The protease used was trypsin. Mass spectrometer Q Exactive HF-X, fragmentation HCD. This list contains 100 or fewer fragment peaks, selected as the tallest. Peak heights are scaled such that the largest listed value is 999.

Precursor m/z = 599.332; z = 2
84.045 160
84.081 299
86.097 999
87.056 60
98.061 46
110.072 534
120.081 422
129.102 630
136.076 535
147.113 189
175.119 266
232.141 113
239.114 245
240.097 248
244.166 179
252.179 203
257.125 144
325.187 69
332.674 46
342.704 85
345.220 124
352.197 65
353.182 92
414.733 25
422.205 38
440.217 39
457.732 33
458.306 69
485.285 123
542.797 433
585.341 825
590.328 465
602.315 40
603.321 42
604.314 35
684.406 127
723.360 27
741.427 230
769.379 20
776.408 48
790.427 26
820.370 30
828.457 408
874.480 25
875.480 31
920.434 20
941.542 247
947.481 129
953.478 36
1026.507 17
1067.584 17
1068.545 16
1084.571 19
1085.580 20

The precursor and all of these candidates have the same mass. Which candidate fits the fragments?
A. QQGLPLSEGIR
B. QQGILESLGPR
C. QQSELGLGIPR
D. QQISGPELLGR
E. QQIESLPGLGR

Answer: D
A count of matched b and y ions gives 4 for A, 3 for B, 3 for C, 11 for D and 7 for E.

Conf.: 99%
Peak identities: 84.045 [E-H2O immonium] | 86.097 [L/I immonium] | 175.119 [y1+] | 232.141 [y2+] | 239.114 [b2-H2O+] | 240.097 [b2-NH3+] | 257.125 [b2+] | 342.704 [y6++] | 345.220 [y3+] | 352.197 [b3-H2O+] | 353.182 [b3-NH3+] | 414.733 [y8++] | 440.217 [b4-NH3+] | 458.306 [y4+] | 590.328 [precursor-H2O++] | 684.406 [y6+] | 741.427 [y7+] | 828.457 [y8+] | 941.542 [y9+]